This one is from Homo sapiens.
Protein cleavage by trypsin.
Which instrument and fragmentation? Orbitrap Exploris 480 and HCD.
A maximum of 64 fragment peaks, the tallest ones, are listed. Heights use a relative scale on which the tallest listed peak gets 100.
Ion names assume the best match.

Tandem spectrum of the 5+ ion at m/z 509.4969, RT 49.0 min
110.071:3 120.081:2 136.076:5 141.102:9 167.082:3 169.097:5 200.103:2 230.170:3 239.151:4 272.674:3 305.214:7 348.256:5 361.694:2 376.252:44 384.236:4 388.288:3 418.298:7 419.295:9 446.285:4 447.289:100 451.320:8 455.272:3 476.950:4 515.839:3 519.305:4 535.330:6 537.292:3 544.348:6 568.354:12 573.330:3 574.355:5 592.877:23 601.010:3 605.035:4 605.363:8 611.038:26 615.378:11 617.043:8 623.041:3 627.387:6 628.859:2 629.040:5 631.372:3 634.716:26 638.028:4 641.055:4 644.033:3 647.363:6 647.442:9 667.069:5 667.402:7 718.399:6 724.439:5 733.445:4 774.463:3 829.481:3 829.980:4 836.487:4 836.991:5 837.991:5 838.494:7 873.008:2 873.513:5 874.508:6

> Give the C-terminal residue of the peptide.
K (lysine).

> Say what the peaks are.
[(451.32, "y1 +K[TMTpro]"), (647.44, "y3 +PV"), (515.84, "y6++ +NIR"), (592.88, "y8++ +PG"), (601.01, "y13+++"), (376.25, "b1 +[TMTpro]-A"), (447.29, "b2 +A"), (615.38, "b4 +PA"), (627.39, "y9-H3PO4++"), (724.44, "y11-H3PO4++"), (631.37, "b10-H3PO4++"), (348.26, "a1"), (419.30, "a2"), (141.10, "internal AP-CO"), (169.10, "internal AP"), (200.10, "internal AQ"), (384.24, "internal QVR"), (455.27, "internal AQVR"), (305.21, "cleaved tag")]

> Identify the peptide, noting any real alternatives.
1) [TMTpro]-AAPAQVRPPS[Phospho]PGNIRPVK[TMTpro], probability 0.99

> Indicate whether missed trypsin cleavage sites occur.
It has none.

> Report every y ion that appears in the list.
y1, y3, y6, y8 and y13.